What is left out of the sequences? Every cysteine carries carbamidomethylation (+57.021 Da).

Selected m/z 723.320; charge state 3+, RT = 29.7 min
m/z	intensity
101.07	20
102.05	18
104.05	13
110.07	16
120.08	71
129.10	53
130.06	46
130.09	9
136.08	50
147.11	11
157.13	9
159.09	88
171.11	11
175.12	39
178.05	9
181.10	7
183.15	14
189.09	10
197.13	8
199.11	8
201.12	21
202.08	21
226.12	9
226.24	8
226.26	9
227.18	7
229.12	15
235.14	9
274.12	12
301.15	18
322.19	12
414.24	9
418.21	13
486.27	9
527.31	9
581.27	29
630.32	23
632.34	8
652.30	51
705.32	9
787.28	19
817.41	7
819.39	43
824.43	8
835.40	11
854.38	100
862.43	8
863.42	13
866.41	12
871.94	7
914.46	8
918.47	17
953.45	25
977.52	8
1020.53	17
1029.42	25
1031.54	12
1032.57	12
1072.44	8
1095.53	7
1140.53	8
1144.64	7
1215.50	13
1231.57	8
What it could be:
1. KNPDGSWEDWVMAAYQDR | 0.90
Theoretical neutral mass: 2166.9429 Da
Share of listed intensity explained: 43%
Backbone bonds with an ion: 7 of 17
Order not shown by the fragments: K1-D9, M12-A13, Q16-D17
Peak labels:
* 101.07 = immonium Q
* 102.05 = immonium E
* 104.05 = immonium M
* 136.08 = immonium Y
* 159.09 = immonium W
* 175.12 = y1
* 226.12 = b2-NH3
* 274.12 = int MAA
* 322.19 = b3-H2O
* 418.21 = y3
* 581.27 = y4
* 652.30 = y5
* 705.32 = y6-H2O
* 854.38 = y7
* 953.45 = y8
* 1029.42 = b9
* 1215.50 = b10

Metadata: Digestion protease: trypsin. The mass spectrometer used for acquisition was Orbitrap Exploris 480.